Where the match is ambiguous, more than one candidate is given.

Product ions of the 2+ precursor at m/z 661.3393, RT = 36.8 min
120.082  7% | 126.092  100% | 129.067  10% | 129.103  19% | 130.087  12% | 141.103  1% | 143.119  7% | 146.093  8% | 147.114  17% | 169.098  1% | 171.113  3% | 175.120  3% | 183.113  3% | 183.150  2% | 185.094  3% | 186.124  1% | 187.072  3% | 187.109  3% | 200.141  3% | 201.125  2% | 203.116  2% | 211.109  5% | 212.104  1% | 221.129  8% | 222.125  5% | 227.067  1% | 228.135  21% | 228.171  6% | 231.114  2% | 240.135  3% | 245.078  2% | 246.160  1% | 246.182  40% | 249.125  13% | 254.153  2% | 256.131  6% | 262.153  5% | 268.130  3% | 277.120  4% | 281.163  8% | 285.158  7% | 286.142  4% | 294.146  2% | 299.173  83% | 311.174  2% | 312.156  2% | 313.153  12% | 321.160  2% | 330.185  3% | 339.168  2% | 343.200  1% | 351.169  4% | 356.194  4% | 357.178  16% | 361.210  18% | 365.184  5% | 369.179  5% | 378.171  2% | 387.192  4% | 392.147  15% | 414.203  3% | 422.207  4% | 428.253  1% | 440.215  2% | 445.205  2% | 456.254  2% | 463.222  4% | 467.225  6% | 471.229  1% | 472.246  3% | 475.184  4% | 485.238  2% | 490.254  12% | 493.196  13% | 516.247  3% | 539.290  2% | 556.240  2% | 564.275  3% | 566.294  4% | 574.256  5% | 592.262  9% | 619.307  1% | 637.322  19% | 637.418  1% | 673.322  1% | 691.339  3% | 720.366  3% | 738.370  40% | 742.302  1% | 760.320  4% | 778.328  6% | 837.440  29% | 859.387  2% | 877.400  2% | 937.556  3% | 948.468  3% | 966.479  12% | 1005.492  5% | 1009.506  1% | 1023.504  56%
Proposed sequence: [Acetyl]-AGKGEVTFEDVK
Confidence: 0.55
Competing matches: AGK[Acetyl]GEVTFEDVK, probability 0.45
The fragments leave the site open.
Taxon: Homo sapiens
Precursor neutral mass: 1320.664 Da
Peaks accounted for, taking the likeliest candidate: 147.114 -> y1 +K, 246.182 -> y2 +V, 361.210 -> y3 +D, 490.254 -> y4 +E, 637.322 -> y5 +F, 738.370 -> y6 +T, 837.440 -> y7 +V, 966.479 -> y8 +E, 1023.504 -> y9 +G, 299.173 -> b3 +[Acetyl]-AGK, 356.194 -> b4 +G, 485.238 -> b5 +E, 129.103 -> y1-H2O, 130.087 -> y1-NH3, 228.171 -> y2-H2O, 343.200 -> y3-H2O, 472.246 -> y4-H2O, 619.307 -> y5-H2O, 720.366 -> y6-H2O, 948.468 -> y8-H2O, 1005.492 -> y9-H2O, 281.163 -> b3-H2O, 339.168 -> b4-NH3, 467.225 -> b5-H2O, 566.294 -> b6-H2O, 183.113 -> internal-VT-H2O, 186.124 -> internal-GK, 187.072 -> internal-GE, 201.125 -> internal-VT, 221.129 -> internal-TF-CO, 227.067 -> internal-ED-H2O, 231.114 -> internal-TF-H2O, 245.078 -> internal-ED, 249.125 -> internal-TF, 268.130 -> internal-GEV-H2O, 277.120 -> internal-FE, 286.142 -> internal-GEV, 378.171 -> internal-TFE, 387.192 -> internal-GEVT, 392.147 -> internal-FED, 493.196 -> internal-TFED, 120.082 -> immonium F

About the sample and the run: Sample species: Homo sapiens. The protease used was trypsin. Fragment ions were generated by HCD.